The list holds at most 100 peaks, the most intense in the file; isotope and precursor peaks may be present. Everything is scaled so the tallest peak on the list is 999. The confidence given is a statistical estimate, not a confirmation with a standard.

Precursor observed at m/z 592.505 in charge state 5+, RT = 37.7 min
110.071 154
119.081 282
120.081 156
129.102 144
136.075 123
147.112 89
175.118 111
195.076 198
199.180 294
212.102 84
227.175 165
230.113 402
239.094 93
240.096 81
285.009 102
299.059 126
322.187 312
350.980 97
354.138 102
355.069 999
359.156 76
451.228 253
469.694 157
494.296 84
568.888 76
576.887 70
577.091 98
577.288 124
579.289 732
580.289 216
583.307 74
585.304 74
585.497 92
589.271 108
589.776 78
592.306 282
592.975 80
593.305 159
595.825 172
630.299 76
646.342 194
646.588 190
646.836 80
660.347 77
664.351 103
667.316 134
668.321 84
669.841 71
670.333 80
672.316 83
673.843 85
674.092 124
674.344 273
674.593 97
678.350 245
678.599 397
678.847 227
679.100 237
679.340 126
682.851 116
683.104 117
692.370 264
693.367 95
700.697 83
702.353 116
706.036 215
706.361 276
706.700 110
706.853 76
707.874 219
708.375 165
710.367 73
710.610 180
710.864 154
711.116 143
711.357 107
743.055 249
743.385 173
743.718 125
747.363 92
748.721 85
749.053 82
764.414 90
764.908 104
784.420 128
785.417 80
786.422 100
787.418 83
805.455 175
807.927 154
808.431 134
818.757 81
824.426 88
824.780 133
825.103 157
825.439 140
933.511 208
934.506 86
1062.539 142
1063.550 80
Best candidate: TQEQNIQHLNHSLSHKEQLLQEFR selected as M+1
Confidence: 0.90
Modified residues: none | Formula: C127H201N41O41 | Monoisotopic mass: 2956.4904 Da | Intensity explained: 36% | Cleavages seen: 20 of 23 | Protein: Myomegalin (PDE4DIP, Q5VU43) | Organism: Homo sapiens
Peak identities: 110.071 imm H, 120.081 imm F, 175.118 y(1), 212.102 b(2)-H2O, 230.113 b(2), 322.187 y(2), 359.156 b(3), 451.228 y(3), 579.289 y(4), 580.289 y(4) 13C, 592.306 prec^5, 595.825 y(9)++, 660.347 y(16)+++, 664.351 y(10)++, 672.316 b(11)++, 692.370 y(5), 706.036 y(17)+++, 707.874 y(11)++, 708.375 y(11)++ 13C, 748.721 y(18)+++, 749.053 y(18)+++ 13C, 764.414 y(12)++, 764.908 y(12)++ 13C, 786.422 y(19)+++, 805.455 y(6), 807.927 y(13)++, 808.431 y(13)++ 13C, 824.426 y(20)+++, 933.511 y(7), 934.506 y(7) 13C, 1062.539 y(8), 1063.550 y(8) 13C

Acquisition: Source species: Homo sapiens. The sample was digested using trypsin. Acquired with HCD fragmentation.